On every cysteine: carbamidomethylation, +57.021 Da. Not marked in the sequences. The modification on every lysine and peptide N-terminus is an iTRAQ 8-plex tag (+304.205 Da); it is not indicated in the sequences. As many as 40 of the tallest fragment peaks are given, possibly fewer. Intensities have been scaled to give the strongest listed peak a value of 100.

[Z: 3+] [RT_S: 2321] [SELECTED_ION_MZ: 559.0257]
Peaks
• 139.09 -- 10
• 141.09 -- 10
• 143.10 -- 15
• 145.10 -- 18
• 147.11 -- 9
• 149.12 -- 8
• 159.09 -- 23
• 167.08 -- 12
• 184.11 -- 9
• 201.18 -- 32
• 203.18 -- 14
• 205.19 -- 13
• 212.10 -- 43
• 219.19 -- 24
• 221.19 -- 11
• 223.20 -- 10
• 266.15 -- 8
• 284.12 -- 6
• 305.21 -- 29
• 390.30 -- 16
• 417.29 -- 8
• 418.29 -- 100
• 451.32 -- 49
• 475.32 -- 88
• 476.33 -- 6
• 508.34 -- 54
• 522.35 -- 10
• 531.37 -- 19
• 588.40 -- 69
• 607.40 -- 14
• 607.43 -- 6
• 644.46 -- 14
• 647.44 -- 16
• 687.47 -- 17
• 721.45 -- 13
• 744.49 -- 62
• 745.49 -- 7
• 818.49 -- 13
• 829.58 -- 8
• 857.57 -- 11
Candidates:
  IGIVGLPNVGK (99%)
PTMs: only the fixed ones; Formula: C63[13C]14H135N19[15N]2O19; Monoisotopic mass: 1674.0653 Da; Precursor mass error: -6.0 ppm; Share of listed intensity explained: 65%; Backbone bonds with an ion: 10 of 10; From protein: Obg-like ATPase 1 (OLA1, A0ABI7ZCH6); Position in protein: 25-35; Taxon: Felis catus; Precursor neutral mass: 1674.055 Da; Order taken from the database: none
Peak labels: 184.11: int. PN-CO, 212.10: int. PN, 305.21: tag ion, 390.30: a1, 418.29: b1, 451.32: y1, 475.32: b2, 508.34: y2, 588.40: b3, 607.40: y3, 687.47: b4, 721.45: y4, 744.49: b5, 818.49: y5, 857.57: b6

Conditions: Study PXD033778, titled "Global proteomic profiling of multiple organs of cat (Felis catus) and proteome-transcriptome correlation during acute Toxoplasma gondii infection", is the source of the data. Sample: Felis catus. Recorded for this sample: time: 7 days post-infection. The digest was prepared with trypsin. The experiment used TripleTOF 5600 as its mass spectrometer.